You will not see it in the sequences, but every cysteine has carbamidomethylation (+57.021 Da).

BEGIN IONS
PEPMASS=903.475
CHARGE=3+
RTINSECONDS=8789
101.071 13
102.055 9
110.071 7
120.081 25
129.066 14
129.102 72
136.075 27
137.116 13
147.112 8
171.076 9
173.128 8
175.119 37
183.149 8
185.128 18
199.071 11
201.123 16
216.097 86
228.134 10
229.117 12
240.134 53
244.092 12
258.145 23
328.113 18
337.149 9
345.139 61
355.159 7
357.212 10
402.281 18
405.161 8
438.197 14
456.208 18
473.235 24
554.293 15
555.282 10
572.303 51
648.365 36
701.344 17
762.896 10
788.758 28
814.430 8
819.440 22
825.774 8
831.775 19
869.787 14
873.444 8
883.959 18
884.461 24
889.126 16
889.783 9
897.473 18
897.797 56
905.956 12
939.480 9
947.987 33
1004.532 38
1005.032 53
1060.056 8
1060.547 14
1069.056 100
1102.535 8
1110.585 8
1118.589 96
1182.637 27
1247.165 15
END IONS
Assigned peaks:
ion	m/z
y1 +R	175.119
y3 +KV	402.281
y10²⁺	648.365
y12²⁺ +ND	762.896
y13²⁺ +L	819.440
y14²⁺ +E	883.959
y15²⁺ +Q	947.987
y16²⁺ +L	1004.532
y17²⁺ +E	1069.056
y18²⁺ +V	1118.589
y19²⁺ +K	1182.637
y19³⁺	788.758
y20²⁺ +E	1247.165
y20³⁺	831.775
y21³⁺ +N	869.787
b2 +TN	216.097
b3 +E	345.139
b4 +K	473.235
b5 +V	572.303
b6 +E	701.344
b7 +L	814.430
y15-NH3²⁺	939.480
y17-H2O²⁺	1060.056
y17-NH3²⁺	1060.547
b2-NH3	199.071
b3-NH3	328.113
b4-NH3	456.208
b5-H2O	554.293
b5-NH3	555.282
precursor-H2O³⁺	897.473
precursor-NH3³⁺	897.797
int VE-CO	201.123
int LN	228.134
int VE	229.117
int EK-H2O	240.134
int NE	244.092
int EK	258.145
int EKV	357.212
Q immonium	101.071
E immonium	102.055
F immonium	120.081
Y immonium	136.075
y14²⁺ isotope	884.461
y16²⁺ isotope	1005.032
Candidates: {"TNEKVELQELNDRFANYIEKVR": "99%"}
Matched intensity: 82% | Residues whose order the peaks leave open: N11-D12, R13-E19, K20-V21

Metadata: organism=Homo sapiens. Sample details: material: prostate tissue (FFPE radical prostatectomy); extract: whole cell protein extract, SAX fractionated; method: Super-SILAC spike-in reference, Q Exactive. Enzymatic digestion was performed using trypsin. Fragmentation | HCD.